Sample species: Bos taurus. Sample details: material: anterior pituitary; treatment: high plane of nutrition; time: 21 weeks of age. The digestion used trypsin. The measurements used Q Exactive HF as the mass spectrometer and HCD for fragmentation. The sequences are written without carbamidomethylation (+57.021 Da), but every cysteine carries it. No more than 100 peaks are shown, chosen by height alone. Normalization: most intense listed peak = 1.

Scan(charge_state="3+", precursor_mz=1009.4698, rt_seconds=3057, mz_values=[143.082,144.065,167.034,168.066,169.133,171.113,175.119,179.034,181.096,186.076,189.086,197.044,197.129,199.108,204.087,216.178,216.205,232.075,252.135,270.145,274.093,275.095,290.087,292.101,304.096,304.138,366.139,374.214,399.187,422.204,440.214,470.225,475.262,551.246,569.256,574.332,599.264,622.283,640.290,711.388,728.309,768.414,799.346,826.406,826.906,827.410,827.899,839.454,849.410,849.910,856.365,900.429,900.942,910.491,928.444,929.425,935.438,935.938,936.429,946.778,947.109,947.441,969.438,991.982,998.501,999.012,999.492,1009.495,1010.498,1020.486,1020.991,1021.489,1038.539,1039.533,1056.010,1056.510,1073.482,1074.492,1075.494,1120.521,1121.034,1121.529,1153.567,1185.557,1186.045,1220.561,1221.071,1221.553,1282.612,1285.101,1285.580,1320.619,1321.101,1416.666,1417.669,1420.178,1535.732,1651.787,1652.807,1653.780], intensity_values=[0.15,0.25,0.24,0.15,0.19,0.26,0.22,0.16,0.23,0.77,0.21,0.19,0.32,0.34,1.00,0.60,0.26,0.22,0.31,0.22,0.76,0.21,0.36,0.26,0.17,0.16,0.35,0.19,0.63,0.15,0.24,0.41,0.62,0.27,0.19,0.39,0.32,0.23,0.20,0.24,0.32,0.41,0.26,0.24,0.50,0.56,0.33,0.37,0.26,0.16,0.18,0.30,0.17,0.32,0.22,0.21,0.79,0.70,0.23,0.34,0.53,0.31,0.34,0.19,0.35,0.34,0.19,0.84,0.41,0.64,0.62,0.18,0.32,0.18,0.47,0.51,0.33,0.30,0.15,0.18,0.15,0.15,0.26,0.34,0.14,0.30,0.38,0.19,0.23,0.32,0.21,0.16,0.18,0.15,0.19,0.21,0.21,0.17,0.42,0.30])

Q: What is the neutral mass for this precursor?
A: 3025.388 Da, from (m/z − 1.00728) × 3.

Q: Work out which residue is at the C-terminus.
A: R, arginine.

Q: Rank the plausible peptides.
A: STPTAEAEEAGIGDTSNLEDQAAGHVTQAR 99%

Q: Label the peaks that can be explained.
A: y1+ = 175.119; b2+ = 189.086; internal-PTA-H2O = 252.135; internal-PTA = 270.145; y3+ = 374.214; internal-PTAE = 399.187; b5-H2O+ = 440.214; internal-PTAEA = 470.225; y4+ = 475.262; b6-H2O+ = 569.256; y5+ = 574.332; internal-PTAEAE = 599.264; b7-H2O+ = 640.290; y6+ = 711.388; y7+ = 768.414; y8+ = 839.454; y16++ = 849.410; y16++ isotope = 849.910; y9+ = 910.491; y18++ = 935.438; y18++ isotope = 935.938; y28+++ = 946.778; y28+++ isotope = 947.109; y28+++ 2nd isotope = 947.441; y19++ = 991.982; y20++ = 1020.486; y20++ isotope = 1020.991; y20++ 2nd isotope = 1021.489; y10+ = 1038.539; y21++ = 1056.010; y21++ isotope = 1056.510; y22++ = 1120.521; y11+ = 1153.567; y24++ = 1220.561; y24++ isotope = 1221.071; y12+ = 1282.612; y25++ = 1285.101; y26++ = 1320.619